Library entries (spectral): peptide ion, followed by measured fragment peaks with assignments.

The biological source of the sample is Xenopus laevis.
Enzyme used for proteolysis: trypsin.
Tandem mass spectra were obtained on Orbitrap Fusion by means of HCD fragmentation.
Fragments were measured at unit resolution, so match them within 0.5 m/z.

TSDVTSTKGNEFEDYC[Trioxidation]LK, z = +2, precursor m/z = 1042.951
129.12=16.3% "y1-H2O"
130.09=41.2% "y1-NH3"
147.08=100.0% "y1"
199.19=6.3%
227.15=9.5%
260.06=60.1% "y2"
286.12=7.1% "b3-H2O"
304.10=9.1% "b3"
385.15=6.4% "b4-H2O"
403.15=12.2% "b4"
411.19=33.7% "y3"
559.02=7.0%
571.36=7.0%
574.23=8.8% "y4"
577.40=8.2%
689.18=8.6% "y5"
713.20=7.5%
747.67=8.5%
756.34=7.2% "b14++"
817.62=6.3%
820.05=6.9%
821.34=8.6%
849.23=8.9%
874.52=9.7%
893.24=6.3%
965.24=9.6% "y7"
980.39=6.6%
983.48=15.0% "y17-H2O++"
991.43=6.4% "b10"
994.51=9.3%
1009.94=9.1%
1010.81=6.1%
1020.11=11.5%
1110.18=7.1%
1113.60=7.0%
1135.35=14.1%
1138.41=6.4%
1225.99=7.5%
1240.00=7.9%
1511.54=9.4% "b14"
Confidence: 0.90